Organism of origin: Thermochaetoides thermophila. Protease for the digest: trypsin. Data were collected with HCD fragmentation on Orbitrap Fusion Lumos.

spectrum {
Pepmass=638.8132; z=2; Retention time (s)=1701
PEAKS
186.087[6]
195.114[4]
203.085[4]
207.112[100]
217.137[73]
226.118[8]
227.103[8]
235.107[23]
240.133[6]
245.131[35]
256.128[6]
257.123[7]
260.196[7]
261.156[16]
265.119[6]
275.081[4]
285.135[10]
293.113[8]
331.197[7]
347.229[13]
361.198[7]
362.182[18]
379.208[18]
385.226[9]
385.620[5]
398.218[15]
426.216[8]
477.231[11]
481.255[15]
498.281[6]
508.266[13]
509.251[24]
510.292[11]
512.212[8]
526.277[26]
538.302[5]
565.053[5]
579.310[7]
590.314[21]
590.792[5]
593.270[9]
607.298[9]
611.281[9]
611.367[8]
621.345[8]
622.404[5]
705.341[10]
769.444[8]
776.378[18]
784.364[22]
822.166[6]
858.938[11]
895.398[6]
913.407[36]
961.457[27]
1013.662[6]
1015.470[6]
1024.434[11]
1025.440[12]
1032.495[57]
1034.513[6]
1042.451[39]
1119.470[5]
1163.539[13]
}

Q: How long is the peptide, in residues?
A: It contains 12 residues.

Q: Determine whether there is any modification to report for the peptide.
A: No reportable modification.

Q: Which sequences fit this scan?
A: {"IMAGQADLTDNK": "very strong"}

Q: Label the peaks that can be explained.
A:
mz,ion
217.137,a2
1032.495,y10
245.131,b2
961.457,y9
590.314,y5
776.378,y7
261.156,y2
1163.539,y11
477.231,y4
705.341,y6
257.123,int(AGQ)
1015.470,y10-NH3
Likely co-fragmented peptide: AYEEC(cam)NYSLK (2+, m/z 638.78): b2 235.107, y2 260.196, y3 347.229, y4 510.292, y6 784.364, y7 913.407, y8 1042.451